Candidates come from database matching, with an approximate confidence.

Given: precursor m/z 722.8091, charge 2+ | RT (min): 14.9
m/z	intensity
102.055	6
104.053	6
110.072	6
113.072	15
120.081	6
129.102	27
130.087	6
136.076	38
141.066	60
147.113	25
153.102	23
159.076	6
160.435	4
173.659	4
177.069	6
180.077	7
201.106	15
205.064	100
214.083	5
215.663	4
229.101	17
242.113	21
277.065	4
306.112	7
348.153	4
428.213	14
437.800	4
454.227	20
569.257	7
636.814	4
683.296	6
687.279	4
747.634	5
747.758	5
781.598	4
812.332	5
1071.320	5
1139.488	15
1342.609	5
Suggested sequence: M(ox)GTPMVENDSGYK
Est. probability: 0.99
Not ruled out: none
Modified residues: oxidation on M1
Matched intensity: 75%
Backbone bonds with an ion: 7 of 12
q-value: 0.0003
Observed mass: 1443.604 Da
Interpreted peaks:
102.055,Imm-E
104.053,Imm-M
129.102,y1-H2O
130.087,y1-NH3
136.076,Imm-Y
141.066,b2-CH4SO
147.113,y1
159.076,int. GT
177.069,a2
201.106,int. PM-CO
205.064,b2
229.101,int. PM
242.113,b3-CH4SO
306.112,b3
454.227,y4
569.257,y5
683.296,y6
812.332,y7
1139.488,y10

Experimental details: For digestion, trypsin was used. Fragmentation: HCD.